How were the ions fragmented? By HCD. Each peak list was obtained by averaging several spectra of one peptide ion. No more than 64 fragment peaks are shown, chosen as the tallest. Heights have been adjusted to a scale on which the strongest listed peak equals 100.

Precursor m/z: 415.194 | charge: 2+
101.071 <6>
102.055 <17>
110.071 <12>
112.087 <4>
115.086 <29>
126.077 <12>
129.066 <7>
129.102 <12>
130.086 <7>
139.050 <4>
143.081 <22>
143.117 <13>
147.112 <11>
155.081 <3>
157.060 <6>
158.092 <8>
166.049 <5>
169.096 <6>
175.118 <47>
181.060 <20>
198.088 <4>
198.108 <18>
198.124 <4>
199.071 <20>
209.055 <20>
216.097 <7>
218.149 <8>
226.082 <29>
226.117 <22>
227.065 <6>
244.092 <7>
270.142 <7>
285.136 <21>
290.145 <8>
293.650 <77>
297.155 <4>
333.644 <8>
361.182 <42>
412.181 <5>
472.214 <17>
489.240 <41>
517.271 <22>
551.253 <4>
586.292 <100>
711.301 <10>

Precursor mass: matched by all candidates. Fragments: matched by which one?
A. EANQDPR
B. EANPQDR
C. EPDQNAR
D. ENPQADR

Choice D, ENPQADR. b and y ions with a match: 1 for A, 3 for B, 1 for C and 7 for D.

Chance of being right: 99%
Ions assigned: Imm-Q 101.071, a(1) 102.055, Imm-R-NH3 112.087, y(1)-NH3 158.092, y(1) 175.118, PQ-CO internal 198.124, a(2) 216.097, b(2)-H2O 226.082, PQ internal 226.117, b(2)-NH3 227.065, b(2) 244.092, y(5)-NH3²⁺ 285.136, y(2) 290.145, y(5)²⁺ 293.650, PQA internal 297.155, y(3) 361.182, PQAD internal 412.181, y(4)-NH3 472.214, y(4) 489.240, y(5) 586.292